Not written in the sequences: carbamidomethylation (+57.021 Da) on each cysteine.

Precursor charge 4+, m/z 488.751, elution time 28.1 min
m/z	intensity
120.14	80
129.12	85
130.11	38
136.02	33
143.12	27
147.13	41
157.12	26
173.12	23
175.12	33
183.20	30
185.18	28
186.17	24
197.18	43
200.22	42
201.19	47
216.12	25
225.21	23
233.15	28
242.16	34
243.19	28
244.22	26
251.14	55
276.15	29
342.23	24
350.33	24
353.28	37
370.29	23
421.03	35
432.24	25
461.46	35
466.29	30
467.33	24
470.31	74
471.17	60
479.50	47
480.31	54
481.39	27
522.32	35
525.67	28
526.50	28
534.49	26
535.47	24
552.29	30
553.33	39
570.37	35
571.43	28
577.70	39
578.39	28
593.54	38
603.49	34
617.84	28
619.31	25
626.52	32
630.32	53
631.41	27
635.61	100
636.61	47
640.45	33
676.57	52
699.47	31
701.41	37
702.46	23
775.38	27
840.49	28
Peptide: ELQQALDSQVAEHAERK [very strong]
Modifications: none; Chemical formula: C81H134N26O30; Monoisotopic mass: 1950.9759 Da; Share of listed intensity explained: 22%; Bonds covered: 9 of 16; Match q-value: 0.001; Taxon: Exaiptasia diaphana; Observed mass: 1950.975 Da; Residues the ladder does not order: E1-A5, A11-E12, H13-A14, E15-R16
Marked peaks:
635.61 y11^2
129.12 y1-H2O
470.31 y8^2
147.13 y1
577.70 y10^2
570.37 b5
640.45 y5
840.49 y7
534.49 y9^2
432.24 y3
225.21 b2-H2O

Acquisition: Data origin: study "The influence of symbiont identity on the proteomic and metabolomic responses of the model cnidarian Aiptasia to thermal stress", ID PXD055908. Sample organism: Exaiptasia diaphana. Recorded for this sample: material: host tissue fraction (symbionts removed). Cleavage enzyme: trypsin. Fragmentation by HCD; spectra measured on Orbitrap Fusion Lumos. Fragment tolerance: 0.5 m/z.